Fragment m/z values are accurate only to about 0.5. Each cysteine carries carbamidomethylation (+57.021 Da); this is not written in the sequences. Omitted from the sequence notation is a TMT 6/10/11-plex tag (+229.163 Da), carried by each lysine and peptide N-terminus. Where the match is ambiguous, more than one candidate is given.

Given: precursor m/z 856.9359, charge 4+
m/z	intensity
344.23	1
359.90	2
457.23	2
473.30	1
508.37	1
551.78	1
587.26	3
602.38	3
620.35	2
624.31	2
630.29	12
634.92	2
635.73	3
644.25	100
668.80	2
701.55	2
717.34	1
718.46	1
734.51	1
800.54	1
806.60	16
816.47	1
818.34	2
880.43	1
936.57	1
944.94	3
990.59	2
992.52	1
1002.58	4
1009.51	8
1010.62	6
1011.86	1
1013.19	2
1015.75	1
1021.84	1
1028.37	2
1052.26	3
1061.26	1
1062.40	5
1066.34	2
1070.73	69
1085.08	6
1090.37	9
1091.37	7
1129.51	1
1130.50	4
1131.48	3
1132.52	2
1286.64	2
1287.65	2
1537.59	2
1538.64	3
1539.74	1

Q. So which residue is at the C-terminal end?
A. That is arginine (R).

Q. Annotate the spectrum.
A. 359.90: y3++, 587.26: y11+++, 602.38: b3-H2O+, 620.35: b3+, 630.29: y12+++, 644.25: y9++, 944.94: y12++, 1009.51: b6+, 1010.62: b6+ iso1, 1537.59: b10+, 1538.64: b10+ iso1

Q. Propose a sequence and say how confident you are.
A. NLYNCDWQVDEKDPSSPAEWKR - confident, 99%

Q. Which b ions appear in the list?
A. b3, b6 and b10.

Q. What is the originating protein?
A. Ribosome biogenesis protein TSR1 (TSR1, Q07381), residues 506 to 527.